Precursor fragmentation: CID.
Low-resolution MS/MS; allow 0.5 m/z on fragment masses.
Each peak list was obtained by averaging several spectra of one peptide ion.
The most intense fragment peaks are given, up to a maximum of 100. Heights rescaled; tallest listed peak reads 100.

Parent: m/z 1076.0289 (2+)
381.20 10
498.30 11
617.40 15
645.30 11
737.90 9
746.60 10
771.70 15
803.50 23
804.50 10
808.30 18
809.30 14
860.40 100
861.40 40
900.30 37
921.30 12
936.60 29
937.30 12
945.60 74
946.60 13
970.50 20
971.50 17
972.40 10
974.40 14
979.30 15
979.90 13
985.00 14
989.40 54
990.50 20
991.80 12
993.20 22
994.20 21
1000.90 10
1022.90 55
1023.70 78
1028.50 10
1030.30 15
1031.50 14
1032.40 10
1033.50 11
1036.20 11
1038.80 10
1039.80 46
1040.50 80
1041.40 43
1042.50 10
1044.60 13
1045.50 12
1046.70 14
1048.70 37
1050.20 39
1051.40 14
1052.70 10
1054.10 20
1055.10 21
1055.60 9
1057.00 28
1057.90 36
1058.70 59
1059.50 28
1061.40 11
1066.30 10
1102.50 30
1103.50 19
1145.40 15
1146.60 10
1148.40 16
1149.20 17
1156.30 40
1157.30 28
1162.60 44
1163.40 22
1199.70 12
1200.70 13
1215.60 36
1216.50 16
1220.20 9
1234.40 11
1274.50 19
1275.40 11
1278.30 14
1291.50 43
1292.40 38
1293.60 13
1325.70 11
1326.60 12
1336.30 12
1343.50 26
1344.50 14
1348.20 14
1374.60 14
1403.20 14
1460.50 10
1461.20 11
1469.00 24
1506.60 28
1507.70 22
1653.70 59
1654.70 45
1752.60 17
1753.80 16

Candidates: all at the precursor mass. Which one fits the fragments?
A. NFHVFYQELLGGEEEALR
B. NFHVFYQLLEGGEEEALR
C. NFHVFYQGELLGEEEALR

B.

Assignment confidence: 0.99
Interpreted peaks: 803.50 [y7+], 860.40 [y8+], 989.40 [y9+], 1102.50 [y10+], 1215.60 [y11+], 1343.50 [y12+], 1506.60 [y13+], 1653.70 [y14+], 945.60 [y16++], 498.30 [b4+], 645.30 [b5+], 808.30 [b6+], 1162.60 [b9+], 1291.50 [b10+], 1326.60 [y12-NH3+], 381.20 [b3-H2O+], 1274.50 [b10-NH3+], 617.40 [y5+ or a5+], 804.50 [y7+ isotope], 861.40 [y8+ isotope], 990.50 [y9+ isotope], 1103.50 [y10+ isotope], 1163.40 [b9+ isotope], 1216.50 [y11+ isotope], 1275.40 [b10-NH3+ isotope], 1292.40 [b10+ isotope], 1344.50 [y12+ isotope], 1507.70 [y13+ isotope], 1654.70 [y14+ isotope]